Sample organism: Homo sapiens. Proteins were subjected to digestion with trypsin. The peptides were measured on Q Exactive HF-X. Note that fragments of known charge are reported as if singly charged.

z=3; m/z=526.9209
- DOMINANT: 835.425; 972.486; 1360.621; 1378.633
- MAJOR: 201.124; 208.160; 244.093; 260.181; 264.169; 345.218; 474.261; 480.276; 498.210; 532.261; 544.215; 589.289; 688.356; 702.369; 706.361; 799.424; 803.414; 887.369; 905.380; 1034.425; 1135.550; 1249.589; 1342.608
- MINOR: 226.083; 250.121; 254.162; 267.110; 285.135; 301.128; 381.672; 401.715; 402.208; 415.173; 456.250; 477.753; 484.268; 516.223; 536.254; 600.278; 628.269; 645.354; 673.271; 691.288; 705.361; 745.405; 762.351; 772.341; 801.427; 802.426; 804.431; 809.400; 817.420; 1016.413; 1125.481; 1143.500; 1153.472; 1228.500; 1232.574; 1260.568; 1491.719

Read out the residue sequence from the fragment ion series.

The neutral mass of the precursor (m/z 526.9209, 3+) is 1577.741 Da.

y series (read from the C-terminus; start 19.018, water plus a proton):
y 208.160: +189.142 = a gap of unknown composition
y 345.218: +137.058 = H
y 474.261: +129.043 = E
y 589.289: +115.028 = D
y 688.356: +99.067 = V
y 835.425: +147.069 = F
y 972.486: +137.061 = H
y 1135.550: +163.064 = Y
y 1249.589: +114.039 = N
y 1378.633: +129.044 = E
y 1491.719: +113.086 = L/I
Subtracting the last y ion from MH+: 87.03 = S

Reading, N- to C-terminus: SLENYHFVDEH{189.142} (unresolved stretches are given as masses). Leu and Ile weigh the same, so both are written L.

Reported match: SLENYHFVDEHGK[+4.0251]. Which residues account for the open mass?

GK[+4.0251] weighs 189.142, for the gap of 189.142.
Its calculated mass is 1577.741 Da, and the precursor gives 1577.741.

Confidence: 99%
Ions assigned: 1360.621 y11-H2O+ | 972.486 y8+ | 835.425 y7+ | 1378.633 y11+ | 688.356 y6+ | 201.124 b2+ | 474.261 y4+ | 208.160 y2+ | 589.289 y5+ | 1249.589 y10+ | 345.218 y3+ | 1135.550 y9+ | 244.093 internal-EN | 544.215 internal-ENYH | 1491.719 y12+ | 301.128 internal-YH | 817.420 y7-H2O+ | 226.083 internal-EN-H2O | 456.250 y4-H2O+ | 267.110 internal-EH | 415.173 internal-NYH | 285.135 internal-HF | 1232.574 y10-NH3+